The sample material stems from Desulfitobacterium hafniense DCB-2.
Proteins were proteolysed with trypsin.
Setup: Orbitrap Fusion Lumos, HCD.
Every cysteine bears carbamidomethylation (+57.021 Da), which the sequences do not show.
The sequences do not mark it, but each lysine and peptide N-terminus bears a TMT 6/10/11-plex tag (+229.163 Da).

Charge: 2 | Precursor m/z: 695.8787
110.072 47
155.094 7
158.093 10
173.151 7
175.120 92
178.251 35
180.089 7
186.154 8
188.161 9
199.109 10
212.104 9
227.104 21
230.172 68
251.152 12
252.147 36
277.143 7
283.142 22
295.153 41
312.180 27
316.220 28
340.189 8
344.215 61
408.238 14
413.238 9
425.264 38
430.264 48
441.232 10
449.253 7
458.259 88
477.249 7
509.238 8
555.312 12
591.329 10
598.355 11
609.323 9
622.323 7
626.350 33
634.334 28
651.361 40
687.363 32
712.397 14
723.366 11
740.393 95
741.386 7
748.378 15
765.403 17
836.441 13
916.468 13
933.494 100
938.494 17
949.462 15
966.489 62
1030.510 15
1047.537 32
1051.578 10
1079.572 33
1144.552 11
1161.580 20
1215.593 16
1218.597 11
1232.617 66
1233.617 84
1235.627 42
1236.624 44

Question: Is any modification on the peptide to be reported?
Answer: No, there is none to report.

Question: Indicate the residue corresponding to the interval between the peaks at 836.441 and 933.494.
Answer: Spacing 97.053 -> proline (P), residue mass 97.053.

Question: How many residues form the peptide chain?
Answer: Number of residues: 10.

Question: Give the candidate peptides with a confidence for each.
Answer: NNPANPEIHR (0.99)

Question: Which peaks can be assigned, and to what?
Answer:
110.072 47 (immonium H)
155.094 7 (n/a)
158.093 10 (y1-NH3)
173.151 7 (n/a)
175.120 92 (y1)
178.251 35 (n/a)
180.089 7 (n/a)
186.154 8 (n/a)
188.161 9 (n/a)
199.109 10 (internal-PE-CO)
212.104 9 (internal-NP)
227.104 21 (internal-PE)
230.172 68 (tag ion)
251.152 12 (internal-IH)
252.147 36 (n/a)
277.143 7 (n/a)
283.142 22 (internal-NPA)
295.153 41 (y2-NH3)
312.180 27 (y2)
316.220 28 (a1)
340.189 8 (internal-PEI)
344.215 61 (b1)
408.238 14 (y3-NH3)
413.238 9 (n/a)
425.264 38 (y3)
430.264 48 (a2)
441.232 10 (b2-NH3)
449.253 7 (n/a)
458.259 88 (b2)
477.249 7 (internal-PEIH)
509.238 8 (internal-PANPE)
555.312 12 (b3)
591.329 10 (n/a)
598.355 11 (a4)
609.323 9 (b4-NH3)
622.323 7 (internal-PANPEI)
626.350 33 (b4)
634.334 28 (y5-NH3)
651.361 40 (y5)
687.363 32 (prec-NH3(2+))
712.397 14 (a5)
723.366 11 (b5-NH3)
740.393 95 (b5)
741.386 7 (n/a)
748.378 15 (y6-NH3)
765.403 17 (y6)
836.441 13 (y7)
916.468 13 (y8-NH3)
933.494 100 (y8)
938.494 17 (a7)
949.462 15 (b7-NH3)
966.489 62 (b7)
1030.510 15 (y9-NH3)
1047.537 32 (y9)
1051.578 10 (a8)
1079.572 33 (b8)
1144.552 11 (n/a)
1161.580 20 (n/a)
1215.593 16 (n/a)
1218.597 11 (n/a)
1232.617 66 (n/a)
1233.617 84 (n/a)
1235.627 42 (n/a)
1236.624 44 (n/a)

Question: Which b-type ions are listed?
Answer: b1, b2, b3, b4, b5, b7 and b8.

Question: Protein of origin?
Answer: cysteine synthase (Dhaf_1149, B8G0Z3), residues 149 to 158.

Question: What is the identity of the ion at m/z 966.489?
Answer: The signal at m/z 966.489 corresponds to b7, namely the first 7 residues (NNPANPE), charge 1+.

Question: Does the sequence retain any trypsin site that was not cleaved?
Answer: No, none.